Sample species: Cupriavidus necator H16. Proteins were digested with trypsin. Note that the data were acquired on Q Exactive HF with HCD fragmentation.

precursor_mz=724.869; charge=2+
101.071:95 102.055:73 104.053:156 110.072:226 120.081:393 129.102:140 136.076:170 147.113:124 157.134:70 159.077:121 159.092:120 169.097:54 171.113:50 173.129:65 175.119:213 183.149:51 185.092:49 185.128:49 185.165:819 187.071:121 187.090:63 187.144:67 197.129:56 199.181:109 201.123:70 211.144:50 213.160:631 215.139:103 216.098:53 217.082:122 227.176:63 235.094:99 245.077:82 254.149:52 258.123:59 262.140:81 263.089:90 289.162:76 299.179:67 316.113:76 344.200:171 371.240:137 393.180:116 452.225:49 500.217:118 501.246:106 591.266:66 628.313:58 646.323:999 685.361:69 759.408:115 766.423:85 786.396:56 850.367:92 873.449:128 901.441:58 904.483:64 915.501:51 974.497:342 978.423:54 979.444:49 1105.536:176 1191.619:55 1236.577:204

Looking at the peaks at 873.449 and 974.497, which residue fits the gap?
The gap is 101.048, which matches threonine (T), residue mass 101.048.

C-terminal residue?
Lysine (K)

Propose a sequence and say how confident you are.
LVMMTNIPGVMDK
Reliability: 99%

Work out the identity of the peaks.
M immonium (104.053) | y(1)-H2O (129.102) | y(1) (147.113) | int(IP-CO) (183.149) | a(2) (185.165) | int(IP) (211.144) | b(2) (213.160) | int(TN) (216.098) | int(MM-CO) (235.094) | int(PGV) (254.149) | y(2) (262.140) | int(MM) (263.089) | b(3) (344.200) | y(3) (393.180) | int(PGVMD) (500.217) | y(6)-H2O (628.313) | y(6) (646.323) | y(7) (759.408) | b(7)-NH3 (786.396) | y(8) (873.449) | y(9) (974.497) | y(10) (1105.536) | y(11) (1236.577)

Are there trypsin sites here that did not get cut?
None.

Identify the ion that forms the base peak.
m/z 646.323 = y(6); the last 6 residues (PGVMDK), charge 1+.